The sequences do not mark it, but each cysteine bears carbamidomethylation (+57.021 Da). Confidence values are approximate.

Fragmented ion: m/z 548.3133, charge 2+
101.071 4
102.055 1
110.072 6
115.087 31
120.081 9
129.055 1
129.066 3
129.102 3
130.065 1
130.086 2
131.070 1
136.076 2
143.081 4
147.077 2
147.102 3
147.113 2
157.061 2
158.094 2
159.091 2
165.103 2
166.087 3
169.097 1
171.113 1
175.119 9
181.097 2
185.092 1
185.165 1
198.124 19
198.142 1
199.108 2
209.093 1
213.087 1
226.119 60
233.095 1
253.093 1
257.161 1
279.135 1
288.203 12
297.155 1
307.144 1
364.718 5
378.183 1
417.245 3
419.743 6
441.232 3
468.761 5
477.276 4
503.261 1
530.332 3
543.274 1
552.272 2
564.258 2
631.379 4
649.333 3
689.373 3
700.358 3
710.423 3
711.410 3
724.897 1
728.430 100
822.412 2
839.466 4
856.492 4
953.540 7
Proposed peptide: AAPQPTLELR
Probability correct: 0.99
Next best: n/a
Monoisotopic mass: 1094.6084 Da
Share of listed intensity explained: 80%
Backbone bonds with an ion: 8 of 9
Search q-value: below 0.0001
Precursor neutral mass: 1094.612 Da
Order not fixed by the main ion series: none
Peak assignments: 101.071 [imm Q], 102.055 [imm E], 115.087 [a2], 143.081 [b2], 158.094 [y1-NH3], 169.097 [int. AP], 171.113 [int. PT-CO], 175.119 [y1], 181.097 [int. PT-H2O], 198.124 [int. PQ-CO], 199.108 [int. PT], 226.119 [int. PQ], 288.203 [y2], 297.155 [int. APQ], 364.718 [y6(2+)], 417.245 [y3], 419.743 [y7-H2O(2+)], 441.232 [int. PTLE], 468.761 [y8-NH3(2+)], 477.276 [y8(2+)], 530.332 [y4], 631.379 [y5], 710.423 [y6-H2O], 711.410 [y6-NH3], 728.430 [y6], 839.466 [y7-NH3], 856.492 [y7], 953.540 [y8]

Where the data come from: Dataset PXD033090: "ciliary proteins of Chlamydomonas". Taxon: Chlamydomonas reinhardtii. Proteolytic enzyme: trypsin. Fragmentation by HCD; spectra measured on Q Exactive HF.